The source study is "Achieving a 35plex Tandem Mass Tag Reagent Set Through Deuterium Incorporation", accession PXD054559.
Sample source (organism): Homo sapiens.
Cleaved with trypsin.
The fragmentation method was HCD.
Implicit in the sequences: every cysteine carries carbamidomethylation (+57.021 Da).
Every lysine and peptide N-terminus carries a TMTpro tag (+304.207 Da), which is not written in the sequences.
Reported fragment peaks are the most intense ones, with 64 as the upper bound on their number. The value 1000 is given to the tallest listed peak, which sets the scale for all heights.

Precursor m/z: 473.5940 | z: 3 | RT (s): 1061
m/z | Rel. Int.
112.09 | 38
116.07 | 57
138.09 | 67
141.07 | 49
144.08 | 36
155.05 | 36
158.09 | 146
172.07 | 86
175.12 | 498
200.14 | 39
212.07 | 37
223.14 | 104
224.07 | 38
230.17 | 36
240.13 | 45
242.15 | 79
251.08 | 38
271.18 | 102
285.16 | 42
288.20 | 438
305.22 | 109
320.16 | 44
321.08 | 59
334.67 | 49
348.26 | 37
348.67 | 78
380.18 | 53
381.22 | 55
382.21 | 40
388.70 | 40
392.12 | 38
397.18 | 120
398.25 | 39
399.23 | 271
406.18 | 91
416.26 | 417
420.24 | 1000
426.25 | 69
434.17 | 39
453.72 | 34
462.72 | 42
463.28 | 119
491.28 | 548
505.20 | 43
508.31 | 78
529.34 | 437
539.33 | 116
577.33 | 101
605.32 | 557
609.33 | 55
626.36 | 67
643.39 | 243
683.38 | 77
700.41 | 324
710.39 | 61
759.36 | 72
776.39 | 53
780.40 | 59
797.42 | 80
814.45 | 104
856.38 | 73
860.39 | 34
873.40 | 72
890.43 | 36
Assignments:
175.12  y1
288.20  y2
416.26  y3
529.34  y4
643.39  y5
700.41  y6
814.45  y7
420.24  b1
491.28  b2
605.32  b3
776.39  b5
890.43  b6
158.09  y1-NH3
271.18  y2-NH3
398.25  y3-H2O
399.23  y3-NH3
626.36  y5-NH3
683.38  y6-NH3
797.42  y7-NH3
759.36  b5-NH3
873.40  b6-NH3
463.28  a2
577.33  a3
144.08  internal NG-CO
172.07  internal NG
242.15  internal LQ
285.16  internal GNL
112.09  R-NH3 immonium
305.22  whole tag
Peptide: DANNGNLQLR
Certainty: secure
Elemental formula: C52[13C]7H100N18[15N]2O20
Precursor error: +0.2 ppm
Source protein: Lupus La protein (SSB, P05455)
Species: Homo sapiens
Order not shown by the fragments: none